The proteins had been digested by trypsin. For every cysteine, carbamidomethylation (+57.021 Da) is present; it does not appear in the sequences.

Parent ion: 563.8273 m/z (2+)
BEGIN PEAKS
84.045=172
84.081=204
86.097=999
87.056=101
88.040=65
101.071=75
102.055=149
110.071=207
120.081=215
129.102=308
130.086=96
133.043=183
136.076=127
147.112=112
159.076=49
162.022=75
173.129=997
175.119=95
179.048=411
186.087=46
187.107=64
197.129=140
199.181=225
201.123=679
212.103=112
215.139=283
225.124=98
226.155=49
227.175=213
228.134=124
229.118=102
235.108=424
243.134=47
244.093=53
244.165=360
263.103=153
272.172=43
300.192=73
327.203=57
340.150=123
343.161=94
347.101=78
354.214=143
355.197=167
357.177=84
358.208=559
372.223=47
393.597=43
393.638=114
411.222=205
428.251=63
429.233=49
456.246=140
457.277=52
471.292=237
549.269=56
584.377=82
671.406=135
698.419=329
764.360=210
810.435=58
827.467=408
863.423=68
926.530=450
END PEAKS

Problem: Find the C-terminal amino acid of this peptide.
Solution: Lysine, K.

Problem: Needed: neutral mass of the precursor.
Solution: Subtract 1.00728 from the m/z and multiply the result by 2: 1125.640 Da.

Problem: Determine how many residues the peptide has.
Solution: The peptide has 10 residues.

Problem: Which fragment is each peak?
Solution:
84.045  imm. E-H2O
84.081  imm. K-NH3
86.097  imm. L/I
87.056  imm. N
101.071  imm. Q
102.055  imm. E
129.102  y1-H2O
130.086  y1-NH3
147.112  y1
173.129  a2
201.123  b2
226.155  y2-H2O
228.134  NI internal
229.118  VE internal
244.093  EN internal
244.165  y2
300.192  b3
327.203  NIV internal
343.161  VEN internal
354.214  y3-H2O
355.197  y3-NH3
357.177  ENI internal
372.223  y3
411.222  b4-H2O
429.233  b4
456.246  LVEN internal
471.292  y4
584.377  y5
698.419  y6
810.435  y7-NH3
827.467  y7
926.530  y8

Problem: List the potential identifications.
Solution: SLVENIVQPK (0.99)